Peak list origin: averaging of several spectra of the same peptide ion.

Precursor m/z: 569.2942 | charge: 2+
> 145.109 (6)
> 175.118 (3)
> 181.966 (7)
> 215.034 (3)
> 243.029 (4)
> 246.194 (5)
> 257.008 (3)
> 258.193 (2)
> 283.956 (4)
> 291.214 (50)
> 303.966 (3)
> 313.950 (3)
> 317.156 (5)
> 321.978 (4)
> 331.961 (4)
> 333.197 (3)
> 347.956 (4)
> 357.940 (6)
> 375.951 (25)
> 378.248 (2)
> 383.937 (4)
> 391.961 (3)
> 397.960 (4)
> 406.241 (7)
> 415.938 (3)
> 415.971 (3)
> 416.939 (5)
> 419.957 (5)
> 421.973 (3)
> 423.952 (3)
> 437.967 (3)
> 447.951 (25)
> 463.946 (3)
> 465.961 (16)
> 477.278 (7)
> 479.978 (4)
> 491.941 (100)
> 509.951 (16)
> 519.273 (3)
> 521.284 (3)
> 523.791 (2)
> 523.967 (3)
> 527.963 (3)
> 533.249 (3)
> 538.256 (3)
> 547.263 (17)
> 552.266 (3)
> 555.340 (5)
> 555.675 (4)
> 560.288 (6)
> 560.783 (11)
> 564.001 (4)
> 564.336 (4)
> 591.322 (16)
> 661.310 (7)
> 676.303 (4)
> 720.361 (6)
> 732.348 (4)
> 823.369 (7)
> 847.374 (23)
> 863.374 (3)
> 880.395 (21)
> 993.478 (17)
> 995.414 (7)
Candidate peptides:
  [iTRAQ4plex]-LC[Carbamidomethyl]ENADK[iTRAQ4plex] (99%)
Mods: an iTRAQ 4-plex tag on the N-terminus, carbamidomethylation on C2 and an iTRAQ 4-plex tag on K7 | Elemental formula: C41[13C]6H80N12[15N]2O16S | Monoisotopic mass: 1136.5739 Da | Bond coverage: 6 of 6 | Source protein: Ornithine aminotransferase (OAT, Q6LFH8) | Taxon: Plasmodium falciparum | Residues the ladder does not order: none
Interpreted peaks: {"y1": 291.214, "y2": 406.241, "y3": 477.278, "y4": 591.322, "y5": 720.361, "y6": 880.395, "b1": 258.193, "b3": 547.263, "b4": 661.310, "b5": 732.348, "b6": 847.374, "y6-NH3": 863.374, "a3": 519.273, "parent-H2O^2+": 560.288, "parent-NH3^2+": 560.783, "whole tag": 145.109}

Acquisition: The sample derives from Plasmodium falciparum. Fragmentation | HCD.